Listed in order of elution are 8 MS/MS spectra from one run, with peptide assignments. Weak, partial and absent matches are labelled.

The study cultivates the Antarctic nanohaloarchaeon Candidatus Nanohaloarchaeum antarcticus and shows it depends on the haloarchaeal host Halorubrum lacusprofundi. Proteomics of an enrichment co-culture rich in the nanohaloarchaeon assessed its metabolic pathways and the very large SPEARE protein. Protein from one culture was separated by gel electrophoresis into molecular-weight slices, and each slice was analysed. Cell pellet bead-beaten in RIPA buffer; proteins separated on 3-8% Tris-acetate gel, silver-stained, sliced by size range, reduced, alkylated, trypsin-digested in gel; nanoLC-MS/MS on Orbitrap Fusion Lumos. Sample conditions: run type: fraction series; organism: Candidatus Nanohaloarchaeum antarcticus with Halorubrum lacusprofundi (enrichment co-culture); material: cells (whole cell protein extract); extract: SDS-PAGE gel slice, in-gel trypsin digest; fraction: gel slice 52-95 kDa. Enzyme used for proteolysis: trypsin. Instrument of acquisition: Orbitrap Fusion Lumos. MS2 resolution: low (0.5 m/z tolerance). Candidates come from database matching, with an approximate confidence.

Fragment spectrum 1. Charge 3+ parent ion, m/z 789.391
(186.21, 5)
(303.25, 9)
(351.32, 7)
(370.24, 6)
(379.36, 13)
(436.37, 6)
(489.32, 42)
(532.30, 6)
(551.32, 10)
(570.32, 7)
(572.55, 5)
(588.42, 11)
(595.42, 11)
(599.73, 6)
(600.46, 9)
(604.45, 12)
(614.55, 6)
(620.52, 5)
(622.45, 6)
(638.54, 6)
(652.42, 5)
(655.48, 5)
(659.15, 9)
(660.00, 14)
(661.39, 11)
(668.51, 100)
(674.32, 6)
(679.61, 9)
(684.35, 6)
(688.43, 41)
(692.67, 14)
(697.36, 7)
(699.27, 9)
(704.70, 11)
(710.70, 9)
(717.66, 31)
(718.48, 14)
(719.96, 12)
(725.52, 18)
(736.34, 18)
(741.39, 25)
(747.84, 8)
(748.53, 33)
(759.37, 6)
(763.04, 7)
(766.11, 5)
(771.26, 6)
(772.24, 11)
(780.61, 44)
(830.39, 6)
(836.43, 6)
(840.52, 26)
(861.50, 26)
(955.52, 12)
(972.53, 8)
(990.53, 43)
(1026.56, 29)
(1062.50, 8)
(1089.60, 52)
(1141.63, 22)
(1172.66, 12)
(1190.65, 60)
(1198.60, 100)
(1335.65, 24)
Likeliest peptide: unknown
Neutral mass: 2365.151 Da

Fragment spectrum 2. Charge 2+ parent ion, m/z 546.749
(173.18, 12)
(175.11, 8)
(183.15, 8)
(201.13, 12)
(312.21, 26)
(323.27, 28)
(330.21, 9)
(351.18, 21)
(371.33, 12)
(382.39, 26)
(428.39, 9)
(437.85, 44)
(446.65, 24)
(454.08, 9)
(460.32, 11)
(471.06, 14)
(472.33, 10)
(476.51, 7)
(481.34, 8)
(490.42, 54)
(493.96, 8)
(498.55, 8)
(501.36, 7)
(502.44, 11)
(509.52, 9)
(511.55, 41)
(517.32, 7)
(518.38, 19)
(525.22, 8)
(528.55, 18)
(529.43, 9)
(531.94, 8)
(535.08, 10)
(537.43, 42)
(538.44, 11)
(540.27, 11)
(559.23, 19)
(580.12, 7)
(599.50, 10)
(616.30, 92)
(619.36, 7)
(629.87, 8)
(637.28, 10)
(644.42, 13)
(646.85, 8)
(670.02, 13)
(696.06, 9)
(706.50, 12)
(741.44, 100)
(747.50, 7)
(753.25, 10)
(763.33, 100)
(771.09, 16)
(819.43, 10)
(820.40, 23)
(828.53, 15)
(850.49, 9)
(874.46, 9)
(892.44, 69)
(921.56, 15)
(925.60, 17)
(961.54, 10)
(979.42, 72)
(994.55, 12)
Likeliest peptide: LSEFGSC[Carbamidomethyl]HR 99%
PTMs: carbamidomethylation on C7
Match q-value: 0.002
Neutral mass: 1091.483 Da
Explained peaks:
173.18: a2
175.11: y1
183.15: b2-H2O
201.13: b2
312.21: y2 or b3-H2O
330.21: b3
382.39: y6²⁺
437.85: y7-H2O²⁺
472.33: y3
490.42: y8²⁺
517.32: b5-NH3
537.43: prec-H2O²⁺
559.23: y4
616.30: y5
763.33: y6
892.44: y7
979.42: y8

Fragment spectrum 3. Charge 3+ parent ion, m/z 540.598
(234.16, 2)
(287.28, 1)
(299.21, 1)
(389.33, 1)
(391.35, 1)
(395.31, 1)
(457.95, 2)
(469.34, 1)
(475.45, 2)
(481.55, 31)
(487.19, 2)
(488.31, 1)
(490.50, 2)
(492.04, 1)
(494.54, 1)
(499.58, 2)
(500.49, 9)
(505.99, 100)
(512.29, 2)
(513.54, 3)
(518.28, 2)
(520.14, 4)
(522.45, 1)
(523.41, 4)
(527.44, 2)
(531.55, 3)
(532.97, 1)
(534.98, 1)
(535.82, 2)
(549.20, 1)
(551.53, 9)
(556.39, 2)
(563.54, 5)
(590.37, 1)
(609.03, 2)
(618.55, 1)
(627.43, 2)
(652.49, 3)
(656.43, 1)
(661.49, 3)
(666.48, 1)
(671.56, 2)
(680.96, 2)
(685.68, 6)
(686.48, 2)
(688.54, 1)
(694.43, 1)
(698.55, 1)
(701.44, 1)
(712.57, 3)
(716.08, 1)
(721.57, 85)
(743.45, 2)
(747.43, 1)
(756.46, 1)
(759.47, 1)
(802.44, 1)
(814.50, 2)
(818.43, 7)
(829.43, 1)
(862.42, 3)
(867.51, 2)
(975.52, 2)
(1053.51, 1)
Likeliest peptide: no reliable match
Neutral mass: 1618.772 Da

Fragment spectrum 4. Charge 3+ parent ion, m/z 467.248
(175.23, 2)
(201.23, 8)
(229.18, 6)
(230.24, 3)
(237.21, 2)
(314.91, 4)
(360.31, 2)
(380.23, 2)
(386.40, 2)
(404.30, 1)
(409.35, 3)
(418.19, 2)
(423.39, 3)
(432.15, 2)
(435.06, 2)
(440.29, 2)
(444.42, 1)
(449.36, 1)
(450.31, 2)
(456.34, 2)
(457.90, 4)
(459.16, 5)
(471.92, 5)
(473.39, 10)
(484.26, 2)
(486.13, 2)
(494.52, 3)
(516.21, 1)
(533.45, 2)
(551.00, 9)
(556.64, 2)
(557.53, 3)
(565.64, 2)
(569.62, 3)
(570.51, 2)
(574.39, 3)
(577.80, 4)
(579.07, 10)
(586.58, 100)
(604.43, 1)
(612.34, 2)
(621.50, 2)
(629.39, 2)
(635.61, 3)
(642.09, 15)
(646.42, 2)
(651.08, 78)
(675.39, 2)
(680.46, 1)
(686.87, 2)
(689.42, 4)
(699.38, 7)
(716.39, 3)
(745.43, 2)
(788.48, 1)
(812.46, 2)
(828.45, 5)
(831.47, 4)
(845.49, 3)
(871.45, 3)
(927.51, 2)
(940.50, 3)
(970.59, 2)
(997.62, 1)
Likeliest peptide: VEALRDQDLNAR 99%
PTMs: none
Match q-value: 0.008
Neutral mass: 1398.722 Da
Explained peaks:
201.23: a2
360.31: y3
473.39: y4
494.52: y8²⁺
551.00: y9²⁺
586.58: y10²⁺
642.09: y11-H2O²⁺
651.08: y11²⁺
716.39: y6
831.47: y7
927.51: b8

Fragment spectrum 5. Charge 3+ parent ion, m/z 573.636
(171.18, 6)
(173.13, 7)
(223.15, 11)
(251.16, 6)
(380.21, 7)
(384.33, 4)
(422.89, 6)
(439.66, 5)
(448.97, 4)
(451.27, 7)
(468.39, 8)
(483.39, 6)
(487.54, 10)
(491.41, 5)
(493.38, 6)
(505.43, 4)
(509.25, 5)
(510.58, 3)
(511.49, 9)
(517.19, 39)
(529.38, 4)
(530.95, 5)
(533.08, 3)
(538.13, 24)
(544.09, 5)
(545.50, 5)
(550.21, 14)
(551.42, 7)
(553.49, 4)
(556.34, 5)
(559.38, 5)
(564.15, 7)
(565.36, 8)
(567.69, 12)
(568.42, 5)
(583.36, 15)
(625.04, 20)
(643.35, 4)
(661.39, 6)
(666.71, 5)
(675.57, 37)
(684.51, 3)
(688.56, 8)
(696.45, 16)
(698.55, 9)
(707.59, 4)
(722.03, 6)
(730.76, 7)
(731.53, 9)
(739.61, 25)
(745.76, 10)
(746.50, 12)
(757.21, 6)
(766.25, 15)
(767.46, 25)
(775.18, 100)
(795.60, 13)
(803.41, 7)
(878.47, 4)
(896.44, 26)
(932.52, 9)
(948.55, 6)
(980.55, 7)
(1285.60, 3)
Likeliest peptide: AVAQTFKELGDRNNR 99%
PTMs: none
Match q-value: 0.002
Neutral mass: 1717.886 Da
Explained peaks:
171.18: b2
422.89: y7²⁺
487.54: y8²⁺
517.19: y13³⁺
550.21: y14³⁺
559.38: y4
567.69: prec-H2O³⁺
625.04: y10²⁺
675.57: y11²⁺
731.53: y6
739.61: y12²⁺
746.50: b7
766.25: y13-H2O²⁺ or y13-NH3²⁺
775.18: y13²⁺

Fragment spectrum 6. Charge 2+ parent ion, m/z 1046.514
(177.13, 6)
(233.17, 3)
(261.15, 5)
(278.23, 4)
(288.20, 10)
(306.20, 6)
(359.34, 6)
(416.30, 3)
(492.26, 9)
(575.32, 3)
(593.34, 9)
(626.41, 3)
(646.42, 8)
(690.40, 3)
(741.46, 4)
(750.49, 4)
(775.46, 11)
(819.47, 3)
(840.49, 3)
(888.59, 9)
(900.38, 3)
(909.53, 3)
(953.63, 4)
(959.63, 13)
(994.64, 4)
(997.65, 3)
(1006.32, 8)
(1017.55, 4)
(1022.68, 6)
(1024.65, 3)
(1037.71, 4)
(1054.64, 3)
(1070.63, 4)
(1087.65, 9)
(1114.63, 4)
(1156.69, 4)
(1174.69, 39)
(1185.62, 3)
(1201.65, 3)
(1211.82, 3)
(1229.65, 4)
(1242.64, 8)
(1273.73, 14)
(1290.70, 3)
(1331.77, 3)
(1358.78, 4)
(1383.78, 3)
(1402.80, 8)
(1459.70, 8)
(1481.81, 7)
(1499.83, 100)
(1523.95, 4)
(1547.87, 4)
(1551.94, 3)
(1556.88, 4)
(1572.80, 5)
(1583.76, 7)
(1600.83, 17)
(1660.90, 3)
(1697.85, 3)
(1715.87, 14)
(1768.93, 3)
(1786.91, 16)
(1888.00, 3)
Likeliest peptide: not identified
Neutral mass: 2091.013 Da

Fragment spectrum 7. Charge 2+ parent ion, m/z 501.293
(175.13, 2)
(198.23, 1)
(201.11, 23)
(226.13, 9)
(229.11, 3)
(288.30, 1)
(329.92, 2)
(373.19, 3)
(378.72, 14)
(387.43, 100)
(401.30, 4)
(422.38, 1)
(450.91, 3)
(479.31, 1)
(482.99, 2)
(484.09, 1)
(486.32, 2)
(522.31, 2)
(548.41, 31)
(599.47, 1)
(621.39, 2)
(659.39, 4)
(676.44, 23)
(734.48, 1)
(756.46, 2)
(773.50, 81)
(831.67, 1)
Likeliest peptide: DIPQFLLR 98%
PTMs: none
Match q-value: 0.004
Neutral mass: 1000.571 Da
Explained peaks:
175.13: y1
201.11: a2
229.11: b2
378.72: y6-NH3²⁺ or y6-H2O²⁺
387.43: y6²⁺
401.30: y3
548.41: y4
659.39: y5-NH3
676.44: y5
773.50: y6

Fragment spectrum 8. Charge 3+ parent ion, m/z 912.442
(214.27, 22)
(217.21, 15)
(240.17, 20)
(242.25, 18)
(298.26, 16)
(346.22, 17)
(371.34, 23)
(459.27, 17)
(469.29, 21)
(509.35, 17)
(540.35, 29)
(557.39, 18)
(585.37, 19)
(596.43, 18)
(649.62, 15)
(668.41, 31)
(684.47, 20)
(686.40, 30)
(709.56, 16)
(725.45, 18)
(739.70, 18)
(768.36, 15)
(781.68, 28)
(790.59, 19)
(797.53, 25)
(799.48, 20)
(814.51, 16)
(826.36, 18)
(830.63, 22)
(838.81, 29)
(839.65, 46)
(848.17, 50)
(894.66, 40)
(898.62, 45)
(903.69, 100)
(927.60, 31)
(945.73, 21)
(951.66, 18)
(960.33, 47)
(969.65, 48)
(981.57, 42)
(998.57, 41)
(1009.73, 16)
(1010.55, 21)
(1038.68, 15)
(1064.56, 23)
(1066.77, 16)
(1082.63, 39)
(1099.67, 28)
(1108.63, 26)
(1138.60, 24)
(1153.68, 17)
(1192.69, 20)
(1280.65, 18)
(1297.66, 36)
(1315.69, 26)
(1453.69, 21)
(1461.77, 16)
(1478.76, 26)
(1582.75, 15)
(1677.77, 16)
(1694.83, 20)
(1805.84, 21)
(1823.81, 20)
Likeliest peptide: unidentified
Neutral mass: 2734.304 Da